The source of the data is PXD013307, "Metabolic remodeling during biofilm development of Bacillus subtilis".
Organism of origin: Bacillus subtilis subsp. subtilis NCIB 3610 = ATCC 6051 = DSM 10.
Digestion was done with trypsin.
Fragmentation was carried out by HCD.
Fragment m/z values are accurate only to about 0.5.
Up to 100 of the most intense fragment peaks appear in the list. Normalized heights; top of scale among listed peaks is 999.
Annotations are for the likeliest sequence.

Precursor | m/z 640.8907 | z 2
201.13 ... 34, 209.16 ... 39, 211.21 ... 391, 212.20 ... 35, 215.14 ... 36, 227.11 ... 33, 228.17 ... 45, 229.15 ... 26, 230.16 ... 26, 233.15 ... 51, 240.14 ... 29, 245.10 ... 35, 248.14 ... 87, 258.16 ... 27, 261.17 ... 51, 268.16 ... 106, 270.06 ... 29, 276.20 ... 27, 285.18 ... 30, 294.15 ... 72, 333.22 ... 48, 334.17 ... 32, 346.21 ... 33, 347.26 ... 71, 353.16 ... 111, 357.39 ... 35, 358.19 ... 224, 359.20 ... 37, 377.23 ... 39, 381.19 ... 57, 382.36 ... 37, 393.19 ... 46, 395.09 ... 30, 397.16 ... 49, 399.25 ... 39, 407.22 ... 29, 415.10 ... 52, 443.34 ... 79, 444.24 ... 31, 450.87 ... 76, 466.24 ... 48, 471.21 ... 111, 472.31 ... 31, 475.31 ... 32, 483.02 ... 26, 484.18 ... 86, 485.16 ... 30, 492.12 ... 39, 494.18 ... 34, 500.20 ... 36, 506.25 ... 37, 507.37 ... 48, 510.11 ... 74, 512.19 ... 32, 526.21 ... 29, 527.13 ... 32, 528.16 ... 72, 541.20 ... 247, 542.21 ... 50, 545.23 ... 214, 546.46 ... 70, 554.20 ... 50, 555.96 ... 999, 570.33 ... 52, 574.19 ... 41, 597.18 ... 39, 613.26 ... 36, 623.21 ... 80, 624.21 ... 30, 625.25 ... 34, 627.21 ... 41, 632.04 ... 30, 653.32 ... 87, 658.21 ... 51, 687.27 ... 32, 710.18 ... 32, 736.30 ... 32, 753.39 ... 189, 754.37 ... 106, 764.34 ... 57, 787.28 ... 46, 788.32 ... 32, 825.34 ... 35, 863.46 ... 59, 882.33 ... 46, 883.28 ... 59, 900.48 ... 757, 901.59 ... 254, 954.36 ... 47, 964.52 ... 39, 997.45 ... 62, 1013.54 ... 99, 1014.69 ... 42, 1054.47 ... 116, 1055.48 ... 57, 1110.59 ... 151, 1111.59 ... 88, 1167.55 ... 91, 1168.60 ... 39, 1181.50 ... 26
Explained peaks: 248.14: y2; 347.26: y3; 484.18: y4; 541.20: y5; 753.39: y7; 900.48: y8; 1013.54: y9; 1110.59: y10; 555.96: y10^2; 268.16: b3; 381.19: b4; 528.16: b5; 466.24: y4-H2O; 240.14: a3; 353.16: a4; 623.21: y6-NH3 or b6-H2O; 485.16: y4+i; 542.21: y5+i; 754.37: y7+i; 901.59: y8+i; 1014.69: y9+i; 1111.59: y10+i
Candidate sequences: {"GIPIFIVGHVTK": "99%"}
Chemical formula: C62H101N15O14 | Calculated mass: 1279.7652 Da | Precursor mass error: +1.3 ppm | Explained intensity: 48% | Cleavages seen: 8 of 11 | Protein: DNA repair protein RadA (radA, P37572) | Organism: Bacillus subtilis | Measured neutral mass: 1279.767 Da